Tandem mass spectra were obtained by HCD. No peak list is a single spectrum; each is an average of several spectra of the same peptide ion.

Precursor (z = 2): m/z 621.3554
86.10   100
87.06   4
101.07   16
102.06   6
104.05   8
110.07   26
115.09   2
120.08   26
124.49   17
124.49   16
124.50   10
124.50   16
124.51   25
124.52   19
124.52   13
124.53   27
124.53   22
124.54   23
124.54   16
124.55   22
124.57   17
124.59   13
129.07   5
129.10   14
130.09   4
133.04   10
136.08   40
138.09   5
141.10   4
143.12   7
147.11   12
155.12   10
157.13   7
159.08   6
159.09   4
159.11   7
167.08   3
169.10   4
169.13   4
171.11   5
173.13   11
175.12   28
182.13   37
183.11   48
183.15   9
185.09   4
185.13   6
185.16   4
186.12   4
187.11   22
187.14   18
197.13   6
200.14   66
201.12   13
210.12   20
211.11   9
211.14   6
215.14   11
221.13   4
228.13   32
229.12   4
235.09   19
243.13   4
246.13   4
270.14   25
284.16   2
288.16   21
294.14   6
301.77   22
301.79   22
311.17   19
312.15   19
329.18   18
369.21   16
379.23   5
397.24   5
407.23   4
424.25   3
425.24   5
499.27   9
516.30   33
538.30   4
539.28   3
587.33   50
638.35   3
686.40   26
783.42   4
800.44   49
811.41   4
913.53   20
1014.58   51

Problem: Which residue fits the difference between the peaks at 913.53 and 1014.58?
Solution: The distance between the peaks is 101.05, which fits the residue mass of threonine (T), 101.05.

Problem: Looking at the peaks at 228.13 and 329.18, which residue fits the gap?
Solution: The observed gap, 101.05, agrees with the residue mass of threonine (T), 101.05.

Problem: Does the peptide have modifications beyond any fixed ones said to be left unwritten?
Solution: No, none to report.

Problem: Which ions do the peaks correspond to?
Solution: {"175.12": "y1", "516.30": "y4", "587.33": "y5", "686.40": "y6", "800.44": "y7", "913.53": "y8", "1014.58": "y9", "228.13": "b2", "329.18": "b3", "499.27": "y4-NH3", "783.42": "y7-NH3", "210.12": "b2-H2O", "211.11": "b2-NH3", "311.17": "b3-H2O", "312.15": "b3-NH3", "424.25": "b4-H2O", "425.24": "b4-NH3", "538.30": "b5-H2O", "539.28": "b5-NH3", "638.35": "b6-NH3", "101.07": "a1", "200.14": "a2", "141.10": "AP-CO internal", "143.12": "VA-CO internal", "169.10": "AP internal", "171.11": "VA internal", "173.13": "VT-CO internal", "183.11": "VT-H2O internal", "183.15": "PL-CO internal", "187.14": "TL-CO internal", "197.13": "TL-H2O internal", "201.12": "VT internal", "211.14": "PL internal", "215.14": "TL internal", "86.10": "imm. L/I", "87.06": "imm. N", "104.05": "imm. M"}

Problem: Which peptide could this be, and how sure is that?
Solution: {"QVTLNVAPLMR": "secure"}

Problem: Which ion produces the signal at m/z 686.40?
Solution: Peak at m/z 686.40, assigned y6: the last 6 residues (VAPLMR), charge 1+.

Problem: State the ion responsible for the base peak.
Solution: Identity of m/z 86.10: imm. L/I - the immonium ion of leucine or isoleucine.